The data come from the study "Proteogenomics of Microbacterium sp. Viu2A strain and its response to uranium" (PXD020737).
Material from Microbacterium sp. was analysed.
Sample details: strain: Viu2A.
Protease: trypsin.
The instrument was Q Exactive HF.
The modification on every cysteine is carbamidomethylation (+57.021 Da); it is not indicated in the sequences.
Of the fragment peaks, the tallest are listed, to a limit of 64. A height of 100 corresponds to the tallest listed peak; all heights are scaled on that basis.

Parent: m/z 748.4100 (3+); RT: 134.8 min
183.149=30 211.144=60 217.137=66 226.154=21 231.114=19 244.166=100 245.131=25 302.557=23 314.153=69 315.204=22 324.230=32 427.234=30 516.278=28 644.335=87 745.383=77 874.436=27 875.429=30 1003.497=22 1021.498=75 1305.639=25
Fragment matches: {"int(PL-CO)": 183.149, "int(PL)": 211.144, "a2": 217.137, "y2-H2O": 226.154, "y2": 244.166, "b2": 245.131, "b3-H2O": 314.153, "y3": 315.204, "int(PLL)": 324.230, "b4-H2O": 427.234, "y6": 516.278, "y8": 644.335, "y9": 745.383, "y10": 874.436, "y11-H2O": 1003.497, "y11": 1021.498, "y15": 1305.639}
Best match: MLSIVPLLAGGGLFETGAGGSAPK
Estimated probability: 0.90
Alternatives: -
Elemental formula: C101H167N25O30S
Mass error: +2.2 ppm
Matched intensity: 92%